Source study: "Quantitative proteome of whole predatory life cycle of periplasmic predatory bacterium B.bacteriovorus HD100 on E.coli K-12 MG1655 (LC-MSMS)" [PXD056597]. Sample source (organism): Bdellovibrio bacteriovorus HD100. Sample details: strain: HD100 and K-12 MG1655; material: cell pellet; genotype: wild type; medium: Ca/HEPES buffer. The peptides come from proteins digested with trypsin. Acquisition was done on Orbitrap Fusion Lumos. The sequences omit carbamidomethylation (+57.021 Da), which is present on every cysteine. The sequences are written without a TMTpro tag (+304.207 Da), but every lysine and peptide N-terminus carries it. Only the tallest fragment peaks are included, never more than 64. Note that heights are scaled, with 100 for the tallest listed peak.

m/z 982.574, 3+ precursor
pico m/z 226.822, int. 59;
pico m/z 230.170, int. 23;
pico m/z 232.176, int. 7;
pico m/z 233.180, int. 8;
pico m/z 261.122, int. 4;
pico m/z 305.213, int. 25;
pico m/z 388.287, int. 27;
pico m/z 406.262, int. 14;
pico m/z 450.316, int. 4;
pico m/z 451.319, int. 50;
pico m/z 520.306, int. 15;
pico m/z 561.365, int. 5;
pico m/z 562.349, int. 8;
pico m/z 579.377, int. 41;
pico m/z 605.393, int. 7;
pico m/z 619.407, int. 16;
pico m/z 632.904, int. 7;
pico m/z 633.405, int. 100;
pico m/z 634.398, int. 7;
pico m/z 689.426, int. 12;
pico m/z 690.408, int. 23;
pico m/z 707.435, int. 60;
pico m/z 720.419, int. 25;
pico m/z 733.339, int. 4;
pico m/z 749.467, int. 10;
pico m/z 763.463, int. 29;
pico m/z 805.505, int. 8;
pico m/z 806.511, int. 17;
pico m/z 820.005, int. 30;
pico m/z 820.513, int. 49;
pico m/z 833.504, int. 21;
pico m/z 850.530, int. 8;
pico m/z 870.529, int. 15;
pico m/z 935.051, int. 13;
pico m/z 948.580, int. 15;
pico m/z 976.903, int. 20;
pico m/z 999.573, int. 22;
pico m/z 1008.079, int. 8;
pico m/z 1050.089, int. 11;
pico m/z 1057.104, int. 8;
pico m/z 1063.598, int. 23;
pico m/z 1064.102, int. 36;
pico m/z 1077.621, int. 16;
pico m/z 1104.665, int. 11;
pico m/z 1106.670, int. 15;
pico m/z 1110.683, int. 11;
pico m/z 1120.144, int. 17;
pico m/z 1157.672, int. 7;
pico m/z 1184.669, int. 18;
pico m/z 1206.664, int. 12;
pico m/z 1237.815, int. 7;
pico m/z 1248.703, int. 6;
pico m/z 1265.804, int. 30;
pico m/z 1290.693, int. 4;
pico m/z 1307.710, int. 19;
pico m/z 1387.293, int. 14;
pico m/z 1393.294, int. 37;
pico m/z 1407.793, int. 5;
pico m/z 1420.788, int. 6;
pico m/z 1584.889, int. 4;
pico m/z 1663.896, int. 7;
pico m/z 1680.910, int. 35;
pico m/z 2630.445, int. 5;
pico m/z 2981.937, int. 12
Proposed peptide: TNLSLKPYLTEEQIQQK, 50% / TNLSLKPYITEEQIQQK, 50%
The I/L forms fit the peaks equally well.
Fragment matches under the best match: 261.122 is PY internal, 305.213 is whole tag, 406.262 is b1, 451.319 is y1, 520.306 is b2, 561.365 is y2-H2O, 562.349 is y2-NH3, 579.377 is y2, 605.393 is a3, 633.405 is b6²⁺, 689.426 is y3-H2O, 690.408 is y3-NH3, 707.435 is y3, 720.419 is b4, 733.339 is PYLTEE internal, 763.463 is b8²⁺, 805.505 is a5, 806.511 is LKPY internal, 820.005 is b9²⁺, 820.513 is y4, 833.504 is b5, 870.529 is b10²⁺, 935.051 is b11²⁺, 948.580 is y5, 976.903 is p-NH3³⁺, 999.573 is b12²⁺, 1057.104 is y12²⁺, 1063.598 is b13²⁺, 1064.102 is b13²⁺+i, 1077.621 is y6, 1120.144 is b14²⁺, 1206.664 is y7, 1237.815 is a6, 1265.804 is b6, 1290.693 is y8-NH3, 1307.710 is y8, 1420.788 is y9, 1663.896 is y11-NH3, 1680.910 is y11